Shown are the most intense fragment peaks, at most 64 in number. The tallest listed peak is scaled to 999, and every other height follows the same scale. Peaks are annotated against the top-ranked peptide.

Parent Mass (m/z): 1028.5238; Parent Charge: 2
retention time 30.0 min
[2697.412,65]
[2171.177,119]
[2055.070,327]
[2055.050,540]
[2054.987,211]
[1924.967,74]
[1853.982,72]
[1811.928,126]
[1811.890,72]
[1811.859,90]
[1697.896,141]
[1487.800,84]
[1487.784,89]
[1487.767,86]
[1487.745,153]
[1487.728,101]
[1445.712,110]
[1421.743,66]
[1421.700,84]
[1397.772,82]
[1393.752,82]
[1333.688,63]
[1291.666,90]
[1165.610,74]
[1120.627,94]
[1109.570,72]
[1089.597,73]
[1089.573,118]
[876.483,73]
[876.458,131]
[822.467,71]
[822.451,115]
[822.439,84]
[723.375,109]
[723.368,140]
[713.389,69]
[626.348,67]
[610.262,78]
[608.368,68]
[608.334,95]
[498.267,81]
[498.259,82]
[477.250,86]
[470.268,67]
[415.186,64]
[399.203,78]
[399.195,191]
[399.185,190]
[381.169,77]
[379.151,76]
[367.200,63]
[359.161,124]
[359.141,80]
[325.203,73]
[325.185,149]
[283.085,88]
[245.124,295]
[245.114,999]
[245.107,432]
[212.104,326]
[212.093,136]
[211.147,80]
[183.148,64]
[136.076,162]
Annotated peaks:
245.114: y2 +PE
359.161: y3 +N
1333.688: y12
211.147: b2 +LP
325.185: b3 +N
608.334: b6 +PSV
723.368: b7 +D
822.439: b8 +V
1120.627: b11 +KGI
1421.743: b14 +GDE
1697.896: b16 +LY
1811.928: b17 +N
1924.967: y18-H2O
183.148: a2
1393.752: a14
399.185: PSVD internal
415.186: IGDE internal
498.259: PSVDV internal
626.348: PSVDVK internal
136.076: imm. Y
Best match: LPNPSVDVKGIGDELYNPE (prob. 0.99)
Mods: none; Monoisotopic mass: 2055.0161 Da; Precursor error: +8.3 ppm; Matched intensity: 35%; Bonds covered: 9 of 18; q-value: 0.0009; Source protein: Polyamine-transporting ATPase 13A3 (ATP13A3, Q9H7F0); Protein positions: 334-352; Order not fixed by the main ion series: L1-P2, P4-V6, K9-I11, G12-E14, L15-Y16, P18-E19

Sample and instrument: The sample material stems from Homo sapiens. Sample details: run type: fraction series; strain: IHW09063; material: HLA-homozygous B lymphoblastoid cells; medium: RPMI with 15% fetal bovine serum and sodium pyruvate; extract: HLA-DQ-bound peptides (SPVL3 antibody affinity eluate); fraction: RP-HPLC fraction 23. The spectra come from peptides that were not subjected to protease digestion. The instrument in this experiment was TripleTOF 5600.